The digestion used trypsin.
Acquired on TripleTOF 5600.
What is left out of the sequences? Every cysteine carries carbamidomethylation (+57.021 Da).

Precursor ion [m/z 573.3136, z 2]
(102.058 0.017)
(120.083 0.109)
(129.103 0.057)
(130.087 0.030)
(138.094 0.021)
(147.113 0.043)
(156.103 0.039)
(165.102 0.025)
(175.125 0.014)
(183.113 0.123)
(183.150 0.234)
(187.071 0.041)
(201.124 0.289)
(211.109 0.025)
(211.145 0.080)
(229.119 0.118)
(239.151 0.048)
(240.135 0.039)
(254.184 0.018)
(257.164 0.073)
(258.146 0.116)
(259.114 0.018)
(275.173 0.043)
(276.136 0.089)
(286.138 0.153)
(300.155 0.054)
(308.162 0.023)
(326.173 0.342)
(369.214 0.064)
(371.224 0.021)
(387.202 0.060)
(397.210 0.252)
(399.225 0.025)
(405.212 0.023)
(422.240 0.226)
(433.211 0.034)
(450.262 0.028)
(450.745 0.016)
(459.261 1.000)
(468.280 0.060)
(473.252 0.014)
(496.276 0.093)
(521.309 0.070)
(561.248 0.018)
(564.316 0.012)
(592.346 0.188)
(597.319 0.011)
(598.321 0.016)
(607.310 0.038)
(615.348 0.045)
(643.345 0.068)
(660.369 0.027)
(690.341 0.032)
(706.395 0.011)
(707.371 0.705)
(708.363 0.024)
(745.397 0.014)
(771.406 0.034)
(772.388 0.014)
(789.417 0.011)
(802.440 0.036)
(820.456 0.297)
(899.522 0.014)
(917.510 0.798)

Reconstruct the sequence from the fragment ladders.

The precursor at m/z 573.3136 with charge 2+ has a neutral mass of 1144.613 Da.

Beginning at water plus a proton (19.018), read the y ions from the C-terminus:
y1 147.113: +128.095 = K
y2 275.173: +128.060 = Q
y3 422.240: +147.067 = F
y4 521.309: +99.069 = V
y5 592.346: +71.037 = A
y6 707.371: +115.025 = D
y7 820.456: +113.085 = L/I
y8 917.510: +97.054 = P
Going from the last y ion to the whole peptide (MH+): 228.11 = a gap that fits D + L/I, or E + V, or M + P (order open)

The b ions, taken from the N-terminus, build up from a proton (1.007):
b2 229.119: +228.112 = a gap that fits D + L/I, or E + V, or M + P (order open)
b3 326.173: +97.054 = P

The steps fix [228.112 Da]PLDAVFQK, where a mass stands for residues that they leave open. L stands for leucine or isoleucine, which have the same mass.

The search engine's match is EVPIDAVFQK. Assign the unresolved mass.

- EV: calculated 228.111, observed 228.112
The whole peptide comes to 1144.613 Da, against 1144.613 measured.

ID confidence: firm
Labelled peaks:
mz,ion
120.083,immonium F
129.103,y1-H2O
130.087,y1-NH3
147.113,y1
183.150,PI-CO internal
187.071,DA internal
201.124,a2
211.109,b2-H2O
211.145,PI internal
229.119,b2
258.146,y2-NH3
275.173,y2
276.136,FQ internal
286.138,DAV internal
300.155,IDA internal
308.162,b3-H2O
326.173,b3
397.210,PIDA internal
399.225,IDAV internal
405.212,y3-NH3
422.240,y3
433.211,DAVF internal
450.745,y8-NH3 2+
459.261,y8 2+
496.276,PIDAV internal
521.309,y4
564.316,precursor-H2O 2+
592.346,y5
607.310,b6-H2O
643.345,PIDAVF internal
690.341,y6-NH3
707.371,y6
802.440,y7-H2O
820.456,y7
917.510,y8